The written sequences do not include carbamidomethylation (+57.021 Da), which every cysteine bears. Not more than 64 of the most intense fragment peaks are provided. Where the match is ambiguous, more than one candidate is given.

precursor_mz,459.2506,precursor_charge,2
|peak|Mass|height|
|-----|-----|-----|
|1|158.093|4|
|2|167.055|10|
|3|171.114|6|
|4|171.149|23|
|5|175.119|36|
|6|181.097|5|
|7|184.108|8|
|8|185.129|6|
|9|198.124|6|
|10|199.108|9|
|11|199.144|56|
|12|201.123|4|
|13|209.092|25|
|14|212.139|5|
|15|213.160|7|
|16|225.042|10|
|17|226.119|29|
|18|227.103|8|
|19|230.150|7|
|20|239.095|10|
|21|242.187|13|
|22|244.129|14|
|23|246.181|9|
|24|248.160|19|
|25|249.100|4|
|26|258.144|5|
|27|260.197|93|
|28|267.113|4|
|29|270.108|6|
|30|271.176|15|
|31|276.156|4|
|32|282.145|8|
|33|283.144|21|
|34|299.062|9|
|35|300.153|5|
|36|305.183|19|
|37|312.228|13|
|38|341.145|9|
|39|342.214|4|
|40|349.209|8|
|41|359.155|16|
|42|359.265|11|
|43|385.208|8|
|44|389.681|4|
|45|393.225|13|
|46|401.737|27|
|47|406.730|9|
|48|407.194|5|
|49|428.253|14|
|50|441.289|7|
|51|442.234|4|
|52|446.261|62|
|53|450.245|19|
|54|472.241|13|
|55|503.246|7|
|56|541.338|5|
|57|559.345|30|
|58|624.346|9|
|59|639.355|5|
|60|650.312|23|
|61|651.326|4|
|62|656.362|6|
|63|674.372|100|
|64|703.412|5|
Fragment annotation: y2 = 248.160, y3 = 349.209, y4 = 446.261, y5 = 559.345, y6 = 674.372, y7++ = 401.737, b2 = 244.129, b3 = 359.155, b4 = 472.241, y2-H2O = 230.150, y4-H2O = 428.253, y5-H2O = 541.338, y6-H2O = 656.362, y7-NH3++ = 393.225, b2-H2O = 226.119, b2-NH3 = 227.103, b3-H2O = 341.145, parent-H2O++ = 450.245, int PT-CO = 171.114, int PT-H2O = 181.097, int PT = 199.108, int PTT-H2O = 282.145, int PTT = 300.153
Candidates:
#1 DKDLPTTK, probability 99%
PTMs: none
Elemental formula: C39H68N10O15
Matched intensity: 45%
Cleavages seen: 6 of 7
Protein match: Sulfurtransferase (rhdA2, O67668)
Precursor neutral mass: 916.487 Da
Residues whose order the peaks leave open: T7-K8

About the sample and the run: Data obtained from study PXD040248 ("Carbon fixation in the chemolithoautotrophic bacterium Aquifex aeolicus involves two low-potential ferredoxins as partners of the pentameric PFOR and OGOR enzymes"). Source species: Aquifex aeolicus. Enzyme used for proteolysis: trypsin. Spectra from Q Exactive, fragmentation method HCD.